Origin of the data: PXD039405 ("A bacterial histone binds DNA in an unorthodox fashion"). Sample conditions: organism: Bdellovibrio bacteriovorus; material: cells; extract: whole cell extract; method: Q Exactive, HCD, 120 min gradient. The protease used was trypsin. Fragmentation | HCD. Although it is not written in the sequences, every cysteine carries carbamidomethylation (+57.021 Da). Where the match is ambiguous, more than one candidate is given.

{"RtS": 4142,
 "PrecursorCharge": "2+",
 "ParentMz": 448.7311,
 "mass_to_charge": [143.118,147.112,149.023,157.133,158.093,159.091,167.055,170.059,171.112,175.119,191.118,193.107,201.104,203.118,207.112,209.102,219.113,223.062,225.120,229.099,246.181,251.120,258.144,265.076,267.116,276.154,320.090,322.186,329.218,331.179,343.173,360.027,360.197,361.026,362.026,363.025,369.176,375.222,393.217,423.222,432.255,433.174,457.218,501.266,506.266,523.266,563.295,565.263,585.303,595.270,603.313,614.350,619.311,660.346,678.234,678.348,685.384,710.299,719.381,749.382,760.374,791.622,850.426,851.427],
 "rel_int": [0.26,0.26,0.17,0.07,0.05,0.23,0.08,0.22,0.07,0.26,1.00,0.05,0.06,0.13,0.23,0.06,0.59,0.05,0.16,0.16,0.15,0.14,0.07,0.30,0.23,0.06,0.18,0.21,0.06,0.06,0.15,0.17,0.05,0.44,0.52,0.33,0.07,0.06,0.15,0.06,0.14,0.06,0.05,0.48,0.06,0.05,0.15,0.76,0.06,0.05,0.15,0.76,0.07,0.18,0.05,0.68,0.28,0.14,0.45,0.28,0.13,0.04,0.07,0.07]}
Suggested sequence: FAIGDM[+15.9949]VK
Match confidence: firm
Competing matches: -
Mods: oxidation on M6
Chemical formula: C40H65N9O12S
Calculated mass: 895.4473 Da
Error: +0.3 ppm
Bond coverage: 6 of 7
Protein's organism: Bdellovibrio bacteriovorus
Measured neutral mass: 895.448 Da
Order not fixed by the main ion series: G4-D5
Fragment annotation:
m/z 147.112: y1
m/z 246.181: y2
m/z 393.217: y3
m/z 565.263: y5
m/z 678.348: y6
m/z 749.382: y7
m/z 219.113: b2
m/z 329.218: y3-64
m/z 501.266: y5-64
m/z 614.350: y6-64
m/z 685.384: y7-64
m/z 201.104: b2-18
m/z 191.118: a2
m/z 320.090: internal GDM[+15.9949]
m/z 433.174: internal IGDM[+15.9949]